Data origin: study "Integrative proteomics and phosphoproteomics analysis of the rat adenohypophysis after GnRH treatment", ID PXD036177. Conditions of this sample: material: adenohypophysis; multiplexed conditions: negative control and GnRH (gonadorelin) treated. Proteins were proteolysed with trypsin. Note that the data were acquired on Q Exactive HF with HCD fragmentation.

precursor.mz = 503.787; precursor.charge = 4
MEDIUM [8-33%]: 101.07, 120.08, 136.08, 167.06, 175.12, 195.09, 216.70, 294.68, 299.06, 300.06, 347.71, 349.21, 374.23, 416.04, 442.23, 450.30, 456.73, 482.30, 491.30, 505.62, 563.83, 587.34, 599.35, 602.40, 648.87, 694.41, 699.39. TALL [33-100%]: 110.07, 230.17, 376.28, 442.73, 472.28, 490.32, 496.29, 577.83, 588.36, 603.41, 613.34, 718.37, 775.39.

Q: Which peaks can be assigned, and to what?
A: {"101.07": "immonium Q", "120.08": "immonium F", "136.08": "immonium Y", "230.17": "intact tag", "294.68": "y3^2", "374.23": "b2^2", "376.28": "y1", "491.30": "y2", "496.29": "b4^2", "577.83": "b5^2", "588.36": "y3", "613.34": "b6^2", "648.87": "b7^2", "699.39": "y4-17"}

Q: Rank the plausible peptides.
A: {"[TMT6plex]-K[TMT6plex]C[Carbamidomethyl]PFYAAQPDK[TMT6plex]": "99%"}

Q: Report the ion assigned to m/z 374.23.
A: m/z 374.23 is identified as b2^2, representing the first 2 residues (KC), charge 2+.